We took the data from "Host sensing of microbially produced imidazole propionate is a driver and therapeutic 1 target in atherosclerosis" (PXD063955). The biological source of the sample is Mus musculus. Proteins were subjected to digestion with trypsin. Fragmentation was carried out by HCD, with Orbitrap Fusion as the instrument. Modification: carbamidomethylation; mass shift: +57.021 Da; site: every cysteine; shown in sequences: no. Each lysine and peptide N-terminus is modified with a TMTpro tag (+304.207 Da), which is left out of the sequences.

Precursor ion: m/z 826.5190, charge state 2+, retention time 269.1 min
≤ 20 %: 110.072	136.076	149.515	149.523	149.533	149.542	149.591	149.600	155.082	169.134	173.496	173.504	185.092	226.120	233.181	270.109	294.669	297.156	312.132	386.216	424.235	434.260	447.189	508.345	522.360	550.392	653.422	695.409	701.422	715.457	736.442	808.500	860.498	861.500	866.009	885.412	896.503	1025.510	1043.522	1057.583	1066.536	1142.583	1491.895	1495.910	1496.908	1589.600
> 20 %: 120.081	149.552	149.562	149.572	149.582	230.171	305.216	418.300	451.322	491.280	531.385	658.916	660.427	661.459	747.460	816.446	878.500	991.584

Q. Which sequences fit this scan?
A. {"LLESMIPIK": "firm, 99%"}

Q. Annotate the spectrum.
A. {"y1": 451.32, "y3": 661.46, "b1": 418.30, "b2": 531.39, "b3": 660.43, "b4": 747.46, "b5": 878.50, "b6": 991.58, "b5-H2O": 860.50, "whole tag": 305.22}

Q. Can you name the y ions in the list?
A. y1 and y3.

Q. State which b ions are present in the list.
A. b1, b2, b3, b4, b5 and b6.

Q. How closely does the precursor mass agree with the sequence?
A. From the calculated m/z, 826.5192, an error of -0.3 ppm follows.

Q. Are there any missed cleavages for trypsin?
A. It has none.